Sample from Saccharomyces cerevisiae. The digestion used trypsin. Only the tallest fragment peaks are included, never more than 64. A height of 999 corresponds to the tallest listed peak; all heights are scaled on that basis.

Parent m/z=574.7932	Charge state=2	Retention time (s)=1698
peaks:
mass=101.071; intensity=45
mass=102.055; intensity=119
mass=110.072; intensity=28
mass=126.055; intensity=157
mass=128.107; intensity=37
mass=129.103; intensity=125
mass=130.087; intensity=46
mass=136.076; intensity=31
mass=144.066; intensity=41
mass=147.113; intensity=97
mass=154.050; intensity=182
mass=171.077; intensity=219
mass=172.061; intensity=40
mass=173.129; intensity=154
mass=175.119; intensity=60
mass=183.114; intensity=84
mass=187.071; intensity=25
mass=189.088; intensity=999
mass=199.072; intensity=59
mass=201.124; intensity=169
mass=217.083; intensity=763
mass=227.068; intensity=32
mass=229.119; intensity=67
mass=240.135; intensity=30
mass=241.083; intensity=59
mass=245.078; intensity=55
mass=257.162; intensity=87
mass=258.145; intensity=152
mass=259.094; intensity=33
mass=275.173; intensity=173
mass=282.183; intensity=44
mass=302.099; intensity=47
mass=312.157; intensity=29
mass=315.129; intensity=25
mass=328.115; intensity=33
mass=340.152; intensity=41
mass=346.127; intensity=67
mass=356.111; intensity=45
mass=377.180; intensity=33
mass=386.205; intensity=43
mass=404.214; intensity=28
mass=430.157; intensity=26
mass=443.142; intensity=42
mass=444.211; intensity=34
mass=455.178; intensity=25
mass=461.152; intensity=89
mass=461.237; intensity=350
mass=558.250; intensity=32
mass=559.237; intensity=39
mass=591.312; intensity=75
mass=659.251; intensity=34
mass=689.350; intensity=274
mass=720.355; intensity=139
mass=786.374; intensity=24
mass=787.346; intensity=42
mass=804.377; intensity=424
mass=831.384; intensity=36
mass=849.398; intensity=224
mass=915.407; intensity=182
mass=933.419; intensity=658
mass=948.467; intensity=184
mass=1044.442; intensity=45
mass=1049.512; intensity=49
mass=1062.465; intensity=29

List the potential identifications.
VTVEETLSDR
Confidence: 99%

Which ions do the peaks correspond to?
102.055 is imm E | 173.129 is a2 | 175.119 is y1 | 183.114 is b2-H2O | 201.124 is b2 | 282.183 is b3-H2O | 377.180 is y3 | 591.312 is y5 | 720.355 is y6 | 831.384 is y7-H2O | 849.398 is y7 | 948.467 is y8 | 1049.512 is y9